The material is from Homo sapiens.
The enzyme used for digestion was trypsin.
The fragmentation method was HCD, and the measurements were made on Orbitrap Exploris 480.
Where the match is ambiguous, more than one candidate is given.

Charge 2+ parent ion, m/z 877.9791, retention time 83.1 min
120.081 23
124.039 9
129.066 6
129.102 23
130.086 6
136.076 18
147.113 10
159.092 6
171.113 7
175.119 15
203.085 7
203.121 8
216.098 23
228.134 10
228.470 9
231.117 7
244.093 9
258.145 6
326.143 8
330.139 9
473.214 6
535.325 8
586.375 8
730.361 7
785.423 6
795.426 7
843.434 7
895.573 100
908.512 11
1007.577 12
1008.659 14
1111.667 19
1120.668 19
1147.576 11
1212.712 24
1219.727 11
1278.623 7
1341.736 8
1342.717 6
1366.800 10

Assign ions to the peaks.
175.12 [y1]; 895.57 [y9]; 1008.66 [y10]; 1111.67 [y11]; 1212.71 [y12]; 171.11 [b2]; 228.13 [VAG internal]

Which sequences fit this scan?
  LGENETCIPIVAGIVAR (prob. 0.99)
Likely interfering peptide: TNNFMSFQSYFLQK (2+), giving 147.11 [y1]; 216.10 [b2]; 330.14 [b3]; 535.33 [y4]; 785.42 [y6]; 1147.58 [y9]; 1278.62 [y10]